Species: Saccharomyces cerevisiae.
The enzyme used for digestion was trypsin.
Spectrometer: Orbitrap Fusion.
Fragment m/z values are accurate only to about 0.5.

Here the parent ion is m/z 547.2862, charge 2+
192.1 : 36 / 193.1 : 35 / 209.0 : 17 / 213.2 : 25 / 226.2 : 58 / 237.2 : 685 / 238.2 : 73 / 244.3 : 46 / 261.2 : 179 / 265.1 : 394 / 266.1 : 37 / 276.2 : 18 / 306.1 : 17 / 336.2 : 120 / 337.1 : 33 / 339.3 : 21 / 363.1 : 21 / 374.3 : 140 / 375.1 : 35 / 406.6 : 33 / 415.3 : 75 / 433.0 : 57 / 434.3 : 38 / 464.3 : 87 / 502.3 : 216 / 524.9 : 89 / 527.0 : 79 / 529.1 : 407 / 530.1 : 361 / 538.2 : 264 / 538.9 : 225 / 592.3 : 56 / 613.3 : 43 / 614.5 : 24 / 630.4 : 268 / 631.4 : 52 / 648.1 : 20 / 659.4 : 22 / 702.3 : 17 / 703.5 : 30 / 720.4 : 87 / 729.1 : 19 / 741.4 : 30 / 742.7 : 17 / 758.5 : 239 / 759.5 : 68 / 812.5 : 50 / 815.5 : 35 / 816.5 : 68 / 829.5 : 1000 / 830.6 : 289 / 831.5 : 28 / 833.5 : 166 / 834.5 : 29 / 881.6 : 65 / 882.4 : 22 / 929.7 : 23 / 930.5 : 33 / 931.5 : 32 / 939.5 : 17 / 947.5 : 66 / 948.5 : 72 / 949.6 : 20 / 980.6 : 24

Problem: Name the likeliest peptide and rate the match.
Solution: TYAQQQLNK
Chance of being right: 0.99

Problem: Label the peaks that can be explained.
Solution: 237.2 = a2, 244.3 = y2-NH3, 261.2 = y2, 265.1 = b2, 336.2 = b3, 374.3 = y3, 375.1 = y3 M+1, 415.3 = y7++, 464.3 = b4, 502.3 = y4, 538.2 = p-H2O++, 592.3 = b5, 613.3 = y5-NH3, 630.4 = y5, 631.4 = y5 M+1, 702.3 = b6-H2O, 720.4 = b6, 741.4 = y6-NH3, 758.5 = y6, 759.5 = y6 M+1, 812.5 = y7-NH3, 815.5 = b7-H2O, 816.5 = b7-NH3, 829.5 = y7, 830.6 = y7 M+1, 833.5 = b7, 834.5 = b7 M+1, 930.5 = b8-NH3, 947.5 = b8

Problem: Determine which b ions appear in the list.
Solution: b2, b3, b4, b5, b6, b7 and b8.

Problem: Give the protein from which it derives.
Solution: Transcription regulatory protein SNF6 (SNF6, P18888), residues 67 to 75.

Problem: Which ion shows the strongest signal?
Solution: The ion y7 accounts for m/z 829.5: the last 7 residues (AQQQLNK), charge 1+.

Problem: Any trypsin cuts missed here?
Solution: No, none.